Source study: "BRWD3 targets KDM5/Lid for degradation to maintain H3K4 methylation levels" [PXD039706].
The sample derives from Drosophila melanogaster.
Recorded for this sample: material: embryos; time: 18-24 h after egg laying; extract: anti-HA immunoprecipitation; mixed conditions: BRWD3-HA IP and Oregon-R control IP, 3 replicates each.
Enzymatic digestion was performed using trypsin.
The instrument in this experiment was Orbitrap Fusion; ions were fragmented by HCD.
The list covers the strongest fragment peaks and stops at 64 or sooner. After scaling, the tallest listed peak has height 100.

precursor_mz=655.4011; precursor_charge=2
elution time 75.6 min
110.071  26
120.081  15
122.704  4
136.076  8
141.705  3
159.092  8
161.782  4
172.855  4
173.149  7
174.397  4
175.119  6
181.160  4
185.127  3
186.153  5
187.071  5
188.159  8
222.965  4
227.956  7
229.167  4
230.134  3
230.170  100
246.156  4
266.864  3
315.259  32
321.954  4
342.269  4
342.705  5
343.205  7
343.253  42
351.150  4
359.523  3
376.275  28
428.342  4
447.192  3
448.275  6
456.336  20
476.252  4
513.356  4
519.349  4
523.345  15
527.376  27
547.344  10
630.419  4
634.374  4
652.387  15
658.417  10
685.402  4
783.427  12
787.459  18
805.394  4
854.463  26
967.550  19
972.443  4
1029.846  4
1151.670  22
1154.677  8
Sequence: (tmt)-IIAMEFK(tmt)
Match probability: 99%
PTMs: a TMT 6/10/11-plex tag on the N-terminus and a TMT 6/10/11-plex tag on K7; Chemical formula: C56[13C]8H106N10[15N]2O14S; Monoisotopic mass: 1308.7881 Da; Precursor error: -0.4 ppm; Explained intensity: 64%; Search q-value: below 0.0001; Taxon: Drosophila melanogaster; Neutral mass: 1308.788 Da; Order not shown by the fragments: none
Fragment assignments: 376.275 [y1], 523.345 [y2], 652.387 [y3], 783.427 [y4], 854.463 [y5], 967.550 [y6], 343.253 [b1], 456.336 [b2], 527.376 [b3], 658.417 [b4], 787.459 [b5], 634.374 [y3-H2O], 315.259 [a1], 428.342 [a2], 630.419 [a4], 185.127 [internal-IA], 120.081 [Imm-F], 230.170 [cleaved tag]